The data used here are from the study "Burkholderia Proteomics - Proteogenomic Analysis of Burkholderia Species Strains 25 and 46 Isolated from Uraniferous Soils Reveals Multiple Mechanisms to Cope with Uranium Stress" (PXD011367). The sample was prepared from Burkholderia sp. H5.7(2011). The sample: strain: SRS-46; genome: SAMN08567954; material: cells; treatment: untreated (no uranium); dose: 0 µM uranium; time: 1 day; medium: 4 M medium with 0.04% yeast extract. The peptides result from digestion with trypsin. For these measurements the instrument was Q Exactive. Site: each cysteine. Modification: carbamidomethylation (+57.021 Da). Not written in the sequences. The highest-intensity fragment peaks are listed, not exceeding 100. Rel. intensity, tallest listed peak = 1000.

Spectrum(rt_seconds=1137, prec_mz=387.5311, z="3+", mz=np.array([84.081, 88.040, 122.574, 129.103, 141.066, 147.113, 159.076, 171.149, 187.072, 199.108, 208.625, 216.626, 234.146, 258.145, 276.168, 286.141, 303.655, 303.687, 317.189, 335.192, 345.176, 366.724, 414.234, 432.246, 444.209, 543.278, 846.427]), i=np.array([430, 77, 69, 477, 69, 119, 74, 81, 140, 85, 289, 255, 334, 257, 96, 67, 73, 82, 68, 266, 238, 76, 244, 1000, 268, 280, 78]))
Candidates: {"ADKEVADPTSK": "99%"}
Mods: none
Calculated monoisotopic mass: 1159.5721 Da
Mass error: -0.5 ppm
Share of listed intensity explained: 80%
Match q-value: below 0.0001
Observed mass: 1159.571 Da
Order not fixed by the main ion series: A1-D2, A6-D7
Explained peaks: 147.11 (y(1)); 234.15 (y(2)); 335.19 (y(3)); 432.25 (y(4)); 216.63 (y(4)^2); 846.43 (y(8)); 187.07 (b(2)); 444.21 (b(4)); 543.28 (b(5)); 129.10 (y(1)-H2O); 414.23 (y(4)-H2O); 159.08 (a(2)); 199.11 (internal PT); 258.15 (internal KE); 286.14 (internal VAD); 84.08 (imm. K-NH3); 88.04 (imm. D)